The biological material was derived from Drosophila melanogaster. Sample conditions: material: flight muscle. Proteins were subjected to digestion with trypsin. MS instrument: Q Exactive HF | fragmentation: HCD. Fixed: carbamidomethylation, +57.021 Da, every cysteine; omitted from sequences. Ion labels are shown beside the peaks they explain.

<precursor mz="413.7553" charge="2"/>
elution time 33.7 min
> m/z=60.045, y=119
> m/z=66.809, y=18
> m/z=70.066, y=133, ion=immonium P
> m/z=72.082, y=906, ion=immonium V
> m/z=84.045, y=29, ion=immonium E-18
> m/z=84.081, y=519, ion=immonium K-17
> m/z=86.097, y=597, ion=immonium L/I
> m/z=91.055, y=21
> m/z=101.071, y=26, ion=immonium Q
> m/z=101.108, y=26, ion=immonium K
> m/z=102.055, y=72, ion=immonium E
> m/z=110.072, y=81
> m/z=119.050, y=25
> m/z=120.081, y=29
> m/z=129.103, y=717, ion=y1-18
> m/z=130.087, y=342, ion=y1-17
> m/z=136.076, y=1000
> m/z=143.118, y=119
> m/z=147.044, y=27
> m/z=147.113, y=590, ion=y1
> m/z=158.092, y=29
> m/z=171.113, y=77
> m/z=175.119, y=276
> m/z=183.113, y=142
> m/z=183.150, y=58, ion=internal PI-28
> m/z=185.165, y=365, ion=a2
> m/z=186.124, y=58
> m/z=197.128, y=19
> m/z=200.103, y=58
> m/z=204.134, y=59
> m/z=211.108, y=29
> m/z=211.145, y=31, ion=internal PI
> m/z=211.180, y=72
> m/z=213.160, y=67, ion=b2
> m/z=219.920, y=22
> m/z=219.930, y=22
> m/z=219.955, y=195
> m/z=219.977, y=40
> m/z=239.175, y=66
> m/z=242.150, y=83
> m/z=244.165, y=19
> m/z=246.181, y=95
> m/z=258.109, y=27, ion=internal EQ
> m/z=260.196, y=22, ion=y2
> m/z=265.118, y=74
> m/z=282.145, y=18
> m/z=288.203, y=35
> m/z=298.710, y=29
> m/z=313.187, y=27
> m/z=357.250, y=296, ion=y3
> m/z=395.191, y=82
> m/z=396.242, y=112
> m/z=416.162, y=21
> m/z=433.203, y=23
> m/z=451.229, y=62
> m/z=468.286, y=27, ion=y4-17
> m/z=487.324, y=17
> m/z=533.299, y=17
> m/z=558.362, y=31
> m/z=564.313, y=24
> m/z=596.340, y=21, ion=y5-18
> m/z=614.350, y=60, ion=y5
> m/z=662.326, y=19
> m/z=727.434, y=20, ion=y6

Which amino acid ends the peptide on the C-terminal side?
The residue is lysine (K).

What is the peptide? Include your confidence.
VLEQPIK (probable)

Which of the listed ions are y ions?
y1, y2, y3, y5 and y6.

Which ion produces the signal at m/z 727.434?
The ion y6 gives the peak at m/z 727.434; it corresponds to the last 6 residues (LEQPIK), charge 1+.

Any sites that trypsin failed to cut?
Count: 0.